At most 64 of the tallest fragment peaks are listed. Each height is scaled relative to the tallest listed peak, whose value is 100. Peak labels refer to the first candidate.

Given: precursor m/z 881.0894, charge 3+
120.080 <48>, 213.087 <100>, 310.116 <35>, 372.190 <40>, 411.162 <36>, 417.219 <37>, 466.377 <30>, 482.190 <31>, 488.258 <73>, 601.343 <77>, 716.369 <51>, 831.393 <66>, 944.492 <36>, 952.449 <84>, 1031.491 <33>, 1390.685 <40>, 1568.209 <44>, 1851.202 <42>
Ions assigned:
y5 417.219
y6 488.258
y7 601.343
y8 716.369
y9 831.393
y10 944.492
y14 1390.685
b3 372.190
b9 952.449
b10-H2O 1031.491
int. PD 213.087
int. GHD 310.116
int. TGHD 411.162
immonium F 120.080
Best match: [Gln->pyro-Glu]-QFIVTGHDAPTTPDFSLDDIAGGAGR
Certainty: 0.90
Molecular formula: C116H173N31O40
Explained intensity: 84%
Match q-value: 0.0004
From protein: tRNA (pseudouridine(54)-N(1))-methyltransferase (trmY, D4GTL8)
Residues: 3-28
Species: Haloferax volcanii
Observed mass: 2640.246 Da

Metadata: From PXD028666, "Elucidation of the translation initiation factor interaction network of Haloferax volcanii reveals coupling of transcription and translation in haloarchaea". The sample was prepared from Haloferax volcanii. Sample details: material: cytoplasmic extract, nickel affinity eluate; extract: His6-tag co-affinity isolation, tryptic digest. Digest: trypsin. Instrument: LTQ Orbitrap Velos; fragmentation: HCD.